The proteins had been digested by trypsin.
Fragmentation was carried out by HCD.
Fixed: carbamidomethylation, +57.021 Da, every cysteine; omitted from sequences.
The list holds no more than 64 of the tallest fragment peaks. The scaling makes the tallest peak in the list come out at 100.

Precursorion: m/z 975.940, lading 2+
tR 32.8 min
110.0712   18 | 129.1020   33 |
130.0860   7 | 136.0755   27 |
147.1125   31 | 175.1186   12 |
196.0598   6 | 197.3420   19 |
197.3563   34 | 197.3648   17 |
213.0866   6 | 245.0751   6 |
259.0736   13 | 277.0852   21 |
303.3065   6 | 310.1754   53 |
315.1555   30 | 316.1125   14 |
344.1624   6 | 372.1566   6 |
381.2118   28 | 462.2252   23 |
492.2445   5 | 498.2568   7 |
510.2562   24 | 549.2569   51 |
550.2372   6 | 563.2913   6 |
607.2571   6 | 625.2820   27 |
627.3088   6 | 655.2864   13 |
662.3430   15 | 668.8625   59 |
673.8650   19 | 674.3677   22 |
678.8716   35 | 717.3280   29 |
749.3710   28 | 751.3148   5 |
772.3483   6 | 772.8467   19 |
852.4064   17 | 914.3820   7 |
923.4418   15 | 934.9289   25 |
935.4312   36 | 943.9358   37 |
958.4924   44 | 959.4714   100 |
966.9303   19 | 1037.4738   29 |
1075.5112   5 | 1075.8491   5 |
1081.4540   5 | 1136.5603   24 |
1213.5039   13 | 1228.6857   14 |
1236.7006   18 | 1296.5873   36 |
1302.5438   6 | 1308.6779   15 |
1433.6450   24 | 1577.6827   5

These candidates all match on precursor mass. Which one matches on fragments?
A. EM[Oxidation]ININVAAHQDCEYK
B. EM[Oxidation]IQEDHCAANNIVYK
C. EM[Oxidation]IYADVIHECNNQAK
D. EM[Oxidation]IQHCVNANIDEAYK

Answer: D
For the b and y ions, the match counts are 3 for A, 5 for B, 2 for C and 19 for D.

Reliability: near certain
Assignments: 147.1125 [y(1)], 310.1754 [y(2)], 381.2118 [y(3)], 510.2562 [y(4)], 625.2820 [y(5)], 852.4064 [y(7)], 923.4418 [y(8)], 462.2252 [y(8)^2], 1037.4738 [y(9)], 1136.5603 [y(10)], 1296.5873 [y(11)], 1433.6450 [y(12)], 717.3280 [y(12)^2], 277.0852 [b(2)], 655.2864 [b(5)], 914.3820 [b(7)], 550.2372 [b(9)^2], 1213.5039 [b(10)], 607.2571 [b(10)^2], 129.1020 [y(1)-H2O], 130.0860 [y(1)-NH3], 492.2445 [y(4)-H2O], 772.3483 [y(13)-H2O^2], 772.8467 [y(13)-NH3^2], 213.0866 [b(2)-CH4SO], 259.0736 [b(2)-H2O], 372.1566 [b(3)-H2O], 751.3148 [b(6)-CH4SO], 1081.4540 [b(9)-H2O], 943.9358 [parent-CH4SO^2], 966.9303 [parent-H2O^2], 245.0751 [DE internal], 316.1125 [DEA internal], 110.0712 [H immonium], 136.0755 [Y immonium]